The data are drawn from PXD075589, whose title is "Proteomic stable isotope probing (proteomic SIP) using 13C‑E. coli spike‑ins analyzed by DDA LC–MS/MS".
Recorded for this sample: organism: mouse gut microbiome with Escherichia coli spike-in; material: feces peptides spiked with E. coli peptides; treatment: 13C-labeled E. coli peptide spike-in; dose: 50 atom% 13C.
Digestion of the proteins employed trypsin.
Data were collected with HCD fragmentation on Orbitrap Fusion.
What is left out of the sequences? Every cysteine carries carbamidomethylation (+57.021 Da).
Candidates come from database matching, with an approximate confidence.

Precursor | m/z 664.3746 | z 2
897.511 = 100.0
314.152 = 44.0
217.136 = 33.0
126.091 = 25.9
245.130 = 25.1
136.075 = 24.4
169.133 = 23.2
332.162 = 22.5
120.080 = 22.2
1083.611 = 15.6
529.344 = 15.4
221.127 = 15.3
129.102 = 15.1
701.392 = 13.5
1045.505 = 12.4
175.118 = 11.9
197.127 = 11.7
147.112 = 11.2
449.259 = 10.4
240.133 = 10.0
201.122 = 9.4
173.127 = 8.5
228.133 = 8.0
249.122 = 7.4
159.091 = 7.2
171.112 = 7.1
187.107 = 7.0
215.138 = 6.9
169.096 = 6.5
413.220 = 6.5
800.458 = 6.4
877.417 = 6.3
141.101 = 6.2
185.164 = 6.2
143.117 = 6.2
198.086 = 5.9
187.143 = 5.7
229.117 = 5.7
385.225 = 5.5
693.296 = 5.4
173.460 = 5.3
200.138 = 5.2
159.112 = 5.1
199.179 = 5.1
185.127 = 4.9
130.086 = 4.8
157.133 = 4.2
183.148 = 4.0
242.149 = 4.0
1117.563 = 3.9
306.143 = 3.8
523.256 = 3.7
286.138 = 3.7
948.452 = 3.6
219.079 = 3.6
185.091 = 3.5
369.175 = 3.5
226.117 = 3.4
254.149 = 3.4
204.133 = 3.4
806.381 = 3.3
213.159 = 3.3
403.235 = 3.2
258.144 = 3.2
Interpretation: IMSVPVGDALIGR (0.99)
Modified residues: none; Measured neutral mass: 1326.735 Da
Explained peaks: 143.117 internal IG-CO | 157.133 internal AL-CO | 159.112 internal SV-CO | 169.096 internal SV-H2O | 169.133 internal VP-CO | 171.112 internal IG | 175.118 y1 | 185.127 internal AL | 187.107 internal SV | 197.127 internal VP | 217.136 a2 | 219.079 internal MS | 245.130 b2 | 254.149 internal PVG | 314.152 b3-H2O | 332.162 b3 | 369.175 internal PVGD | 413.220 b4-H2O | 449.259 y9++ | 529.344 y5 | 701.392 y7 | 800.458 y8 | 897.511 y9 | 1083.611 y11